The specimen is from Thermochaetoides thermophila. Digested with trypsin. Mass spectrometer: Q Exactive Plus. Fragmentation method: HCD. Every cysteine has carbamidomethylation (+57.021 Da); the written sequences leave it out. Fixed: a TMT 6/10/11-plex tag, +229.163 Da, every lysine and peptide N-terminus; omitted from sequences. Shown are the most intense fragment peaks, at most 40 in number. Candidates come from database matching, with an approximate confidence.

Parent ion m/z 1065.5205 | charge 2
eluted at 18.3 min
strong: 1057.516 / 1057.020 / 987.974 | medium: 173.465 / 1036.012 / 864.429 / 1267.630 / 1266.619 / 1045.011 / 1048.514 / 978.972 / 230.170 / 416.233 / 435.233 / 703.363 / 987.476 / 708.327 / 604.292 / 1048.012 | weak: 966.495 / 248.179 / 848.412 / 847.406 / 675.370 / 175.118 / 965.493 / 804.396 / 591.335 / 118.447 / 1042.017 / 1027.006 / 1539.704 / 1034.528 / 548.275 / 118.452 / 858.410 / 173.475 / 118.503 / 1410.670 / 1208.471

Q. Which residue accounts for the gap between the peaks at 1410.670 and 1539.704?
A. Here the gap is 129.034, a match for glutamate (E) with its residue mass of 129.043.

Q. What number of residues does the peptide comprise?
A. Residues: 17.

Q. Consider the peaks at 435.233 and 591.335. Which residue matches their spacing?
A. The separation is 156.102, consistent with arginine (R) at residue mass 156.101.

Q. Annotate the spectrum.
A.
y1 +R: 175.118
y3 +PY: 435.233
y4 +R: 591.335
y7 +GSE: 864.429
b2 +GE: 416.233
b4 +MG: 604.292
b5 +V: 703.363
b7 +YV: 965.493
b10 +VSD: 1266.619
b12 +GS: 1410.670
b13 +E: 1539.704
b14^2 +R: 848.412
y7-NH3: 847.406
a5: 675.370
precursor-NH3^2: 1057.020
tag ion: 230.170
precursor-NH3^2 M+1: 1057.516
b10 M+1: 1267.630

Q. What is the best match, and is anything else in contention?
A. GEMGVYVVSDGSERPYR [near certain, 99%]

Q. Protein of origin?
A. NADH-ubiquinone oxidoreductase 49 kDa subunit-like protein (CTHT_0057080, G0SCG0, Chaetomium thermophilum), residues 448 to 464.

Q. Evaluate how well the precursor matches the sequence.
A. The calculated m/z is 1065.5280, so the error is -7.0 ppm.

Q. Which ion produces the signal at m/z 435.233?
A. At m/z 435.233: y3, corresponding to the last 3 residues (PYR), charge 1+.

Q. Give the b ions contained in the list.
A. b2, b4, b5, b7, b10, b12, b13 and b14.